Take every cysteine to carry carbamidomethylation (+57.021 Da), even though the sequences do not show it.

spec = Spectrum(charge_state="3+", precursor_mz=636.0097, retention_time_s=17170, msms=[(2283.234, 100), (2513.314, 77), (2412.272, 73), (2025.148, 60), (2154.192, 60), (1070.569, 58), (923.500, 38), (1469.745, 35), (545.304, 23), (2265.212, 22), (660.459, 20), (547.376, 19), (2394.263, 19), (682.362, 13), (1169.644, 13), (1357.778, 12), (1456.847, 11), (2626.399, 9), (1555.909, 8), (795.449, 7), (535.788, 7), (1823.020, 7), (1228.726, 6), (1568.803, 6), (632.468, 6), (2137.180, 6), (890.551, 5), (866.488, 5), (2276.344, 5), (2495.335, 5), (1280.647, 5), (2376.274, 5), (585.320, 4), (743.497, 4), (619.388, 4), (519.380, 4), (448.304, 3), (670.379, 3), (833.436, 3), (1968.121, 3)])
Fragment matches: 545.304 (y5); 682.362 (y6 +H); 795.449 (y7 +L); 866.488 (y8 +A); 923.500 (y9 +G); 1070.569 (y10 +F); 535.788 (y10 2+); 1169.644 (y11 +V); 585.320 (y11 2+); 1469.745 (y14 +GDQ); 1568.803 (y15 +V)
Peptide: (pyro)-QLLVGDQVFGALHPTATR
Certainty: very high
PTMs: cyclisation to pyroglutamate on the N-terminus; Mass error: -1.9 ppm; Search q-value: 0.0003; Precursor neutral mass: 1905.007 Da

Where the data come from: The biological source of the sample is Physcomitrium patens. Protein cleavage by trypsin. What were the spectra measured on? LTQ Orbitrap Velos.